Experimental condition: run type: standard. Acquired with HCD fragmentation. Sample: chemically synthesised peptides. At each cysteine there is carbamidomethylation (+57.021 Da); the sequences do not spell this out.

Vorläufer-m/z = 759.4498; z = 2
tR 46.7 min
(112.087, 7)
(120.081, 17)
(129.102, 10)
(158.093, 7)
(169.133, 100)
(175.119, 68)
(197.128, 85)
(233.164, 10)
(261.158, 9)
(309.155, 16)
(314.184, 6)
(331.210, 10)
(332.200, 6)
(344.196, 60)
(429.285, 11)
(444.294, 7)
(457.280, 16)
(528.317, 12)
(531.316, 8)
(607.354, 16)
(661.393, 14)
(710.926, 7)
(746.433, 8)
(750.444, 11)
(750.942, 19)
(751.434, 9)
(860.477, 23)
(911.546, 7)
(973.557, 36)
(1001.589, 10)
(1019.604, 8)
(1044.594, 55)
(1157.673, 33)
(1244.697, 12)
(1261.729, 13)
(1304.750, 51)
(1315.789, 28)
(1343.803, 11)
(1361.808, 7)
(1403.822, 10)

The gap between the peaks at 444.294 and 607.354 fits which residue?
The two peaks differ by 163.060; this matches tyrosine (Y), residue mass 163.063.

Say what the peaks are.
175.119 -> y1, 331.210 -> y3, 444.294 -> y4, 607.354 -> y5, 531.316 -> y9(2+), 661.393 -> y11(2+), 710.926 -> y12(2+), 197.128 -> b2, 344.196 -> b3, 457.280 -> b4, 528.317 -> b5, 911.546 -> b8, 1244.697 -> b11, 158.093 -> y1-17, 314.184 -> y3-17, 746.433 -> y6-17, 860.477 -> y7-17, 973.557 -> y8-17, 1044.594 -> y9-17, 1157.673 -> y10-17, 1304.750 -> y11-17, 1403.822 -> y12-17, 169.133 -> a2, 429.285 -> a4, 750.444 -> prec-18(2+), 750.942 -> prec-17(2+), 233.164 -> int(FL-28), 261.158 -> int(FL), 332.200 -> int(FLA), 112.087 -> R-17 immonium, 120.081 -> F immonium

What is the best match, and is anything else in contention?
PVFLALNRYIGVR, 0.99

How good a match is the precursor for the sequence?
The calculated m/z equals 759.4512; accordingly, the error equals -1.8 ppm.

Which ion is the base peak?
The peak at m/z 169.133 is the ion a2, which here means the first 2 residues (PV), charge 1+, minus CO.

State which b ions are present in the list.
b2, b3, b4, b5, b8 and b11.

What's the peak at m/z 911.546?
At m/z 911.546: b8, corresponding to the first 8 residues (PVFLALNR), charge 1+.